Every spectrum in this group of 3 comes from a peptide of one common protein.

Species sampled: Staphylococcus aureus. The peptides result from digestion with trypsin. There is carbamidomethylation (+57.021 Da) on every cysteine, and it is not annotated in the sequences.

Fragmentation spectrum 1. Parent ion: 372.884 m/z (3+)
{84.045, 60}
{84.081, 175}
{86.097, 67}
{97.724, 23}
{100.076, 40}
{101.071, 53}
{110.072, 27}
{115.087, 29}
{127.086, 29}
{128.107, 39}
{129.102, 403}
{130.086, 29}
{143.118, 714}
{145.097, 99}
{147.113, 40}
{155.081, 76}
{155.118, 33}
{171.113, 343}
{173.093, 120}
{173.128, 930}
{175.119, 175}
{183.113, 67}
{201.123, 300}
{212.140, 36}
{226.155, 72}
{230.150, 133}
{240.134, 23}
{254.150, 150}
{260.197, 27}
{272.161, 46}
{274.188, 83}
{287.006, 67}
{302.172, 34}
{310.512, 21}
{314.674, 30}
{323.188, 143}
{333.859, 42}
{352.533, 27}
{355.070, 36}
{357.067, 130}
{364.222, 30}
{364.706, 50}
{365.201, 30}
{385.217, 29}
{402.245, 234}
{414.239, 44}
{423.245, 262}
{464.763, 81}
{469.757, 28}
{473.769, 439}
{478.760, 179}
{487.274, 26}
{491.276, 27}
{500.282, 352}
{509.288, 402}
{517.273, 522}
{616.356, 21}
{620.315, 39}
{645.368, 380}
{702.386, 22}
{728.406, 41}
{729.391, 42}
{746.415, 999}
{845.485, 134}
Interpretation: VATVTKDQVR [very high]
What each peak is: 84.05 [imm Q-NH3] | 84.08 [imm K-NH3] | 101.07 [imm Q] | 143.12 [a2] | 145.10 [internal-AT-CO] | 155.08 [internal-AT-H2O] | 171.11 [b2] | 173.09 [internal-AT] | 173.13 [internal-TV-CO] | 175.12 [y1] | 183.11 [internal-TV-H2O] | 201.12 [internal-TV] | 212.14 [internal-TK-H2O] | 230.15 [internal-TK] | 254.15 [b3-H2O] | 272.16 [b3] | 274.19 [y2] | 302.17 [internal-TVT] | 314.67 [y5-NH3++] | 323.19 [y5++] | 364.71 [y6-H2O++] | 365.20 [y6-NH3++] | 385.22 [y3-NH3] | 402.25 [y3] | 414.24 [y7-H2O++] | 423.25 [y7++] | 464.76 [y8-H2O++] | 473.77 [y8++] | 500.28 [y9-H2O++] | 509.29 [y9++] | 517.27 [y4] | 645.37 [y5] | 728.41 [y6-H2O] | 729.39 [y6-NH3] | 746.42 [y6] | 845.49 [y7]

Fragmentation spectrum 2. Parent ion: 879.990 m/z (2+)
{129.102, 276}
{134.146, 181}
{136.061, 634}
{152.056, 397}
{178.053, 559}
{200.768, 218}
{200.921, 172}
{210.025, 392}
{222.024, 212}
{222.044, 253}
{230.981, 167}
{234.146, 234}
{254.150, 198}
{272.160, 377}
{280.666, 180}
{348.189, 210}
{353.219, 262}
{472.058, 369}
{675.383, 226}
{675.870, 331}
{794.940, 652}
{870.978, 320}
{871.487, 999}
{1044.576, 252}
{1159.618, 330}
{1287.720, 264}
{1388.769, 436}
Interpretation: VATVTKDQVREIANSK [very high]
What each peak is: 129.10 [y1-H2O] | 234.15 [y2] | 254.15 [b3-H2O] | 272.16 [b3] | 348.19 [y3] | 353.22 [b4-H2O] | 794.94 [y14++] | 870.98 [precursor-H2O++] | 871.49 [precursor-NH3++] | 1044.58 [y9] | 1159.62 [y10] | 1287.72 [y11] | 1388.77 [y12]

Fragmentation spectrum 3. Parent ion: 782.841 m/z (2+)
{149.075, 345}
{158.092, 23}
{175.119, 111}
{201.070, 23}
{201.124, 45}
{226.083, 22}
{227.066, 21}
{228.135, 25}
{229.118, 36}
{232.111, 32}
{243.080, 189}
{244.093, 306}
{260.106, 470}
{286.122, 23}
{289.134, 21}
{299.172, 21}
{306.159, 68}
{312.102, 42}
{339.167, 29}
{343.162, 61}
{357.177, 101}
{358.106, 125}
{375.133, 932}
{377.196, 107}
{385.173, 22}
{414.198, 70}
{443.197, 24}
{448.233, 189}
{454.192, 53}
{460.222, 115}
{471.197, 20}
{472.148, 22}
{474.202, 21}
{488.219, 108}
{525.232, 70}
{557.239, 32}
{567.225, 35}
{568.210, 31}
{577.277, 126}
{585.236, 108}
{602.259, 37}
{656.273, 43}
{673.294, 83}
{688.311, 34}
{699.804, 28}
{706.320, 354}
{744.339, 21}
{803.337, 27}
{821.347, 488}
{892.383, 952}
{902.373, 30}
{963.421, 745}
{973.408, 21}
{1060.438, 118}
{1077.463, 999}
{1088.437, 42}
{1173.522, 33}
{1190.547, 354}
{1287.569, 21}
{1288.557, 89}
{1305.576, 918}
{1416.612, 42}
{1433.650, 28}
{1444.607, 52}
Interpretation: MQDLNAADEEAAMR [very high]
What each peak is: 158.09 [y1-NH3] | 175.12 [y1] | 201.12 [internal-DL-CO] | 228.14 [internal-LN] | 229.12 [internal-DL] | 232.11 [a2] | 243.08 [b2-NH3] | 244.09 [internal-QD] | 260.11 [b2] | 289.13 [y2-NH3] | 299.17 [internal-LNA] | 306.16 [y2] | 343.16 [internal-DLN] | 357.18 [internal-QDL] | 358.11 [b3-NH3] | 375.13 [b3] | 377.20 [y3] | 414.20 [internal-DLNA] | 448.23 [y4] | 460.22 [a4] | 488.22 [b4] | 577.28 [y5] | 585.24 [b5-NH3] | 602.26 [b5] | 656.27 [b6-NH3] | 673.29 [b6] | 688.31 [y6-H2O] | 706.32 [y6] | 744.34 [b7] | 803.34 [y7-H2O] | 821.35 [y7] | 892.38 [y8] | 963.42 [y9] | 1060.44 [y10-NH3] | 1077.46 [y10] | 1173.52 [y11-NH3] | 1190.55 [y11] | 1287.57 [y12-H2O] | 1288.56 [y12-NH3] | 1305.58 [y12] | 1416.61 [y13-NH3]

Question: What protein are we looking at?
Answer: Large ribosomal subunit protein uL11 (rplK, P0A0F1).

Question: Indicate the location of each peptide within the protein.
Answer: VATVTKDQVR (97-106), VATVTKDQVREIANSK (97-112), MQDLNAADEEAAMR (113-126).

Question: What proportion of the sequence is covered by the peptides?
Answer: 21% coverage, from 30 of 140 residues.